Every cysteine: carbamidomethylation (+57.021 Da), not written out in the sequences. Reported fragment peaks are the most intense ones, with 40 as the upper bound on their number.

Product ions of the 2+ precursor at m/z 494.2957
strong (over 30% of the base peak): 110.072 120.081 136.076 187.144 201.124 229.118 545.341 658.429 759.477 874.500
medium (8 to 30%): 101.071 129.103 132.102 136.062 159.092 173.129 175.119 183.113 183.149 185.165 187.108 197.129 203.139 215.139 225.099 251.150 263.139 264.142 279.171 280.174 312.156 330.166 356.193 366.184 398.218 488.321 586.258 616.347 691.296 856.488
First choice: IDTLGSLLR
Certainty: 99%
Elemental formula: C43H78N12O14; Theoretical neutral mass: 986.5760 Da; Precursor mass error: +0.8 ppm; Bonds covered: 6 of 8; Protein match: Protein disulfide-isomerase MPD1 (MPD1, Q12404); Location: 163-171; Protein's organism: Saccharomyces cerevisiae
Peak assignments:
mz,ion
175.119,y1
488.321,y4
545.341,y5
658.429,y6
759.477,y7
874.500,y8
229.118,b2
330.166,b3
856.488,y8-H2O
312.156,b3-H2O
201.124,a2
187.144,int. TL-CO
197.129,int. TL-H2O
215.139,int. TL

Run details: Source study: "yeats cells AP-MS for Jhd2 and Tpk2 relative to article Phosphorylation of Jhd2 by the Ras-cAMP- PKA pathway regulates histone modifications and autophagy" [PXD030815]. The sample analysed here came from Saccharomyces cerevisiae. Recorded for this sample: material: affinity-purified protein complexes from cell lysate; medium: YPD rich medium; time: grown to OD600 1.0; extract: anti-FLAG or IgG bead affinity purification, on-bead trypsin digest. Proteolytic enzyme: trypsin. Fragmentation by HCD; spectra measured on Q Exactive HF.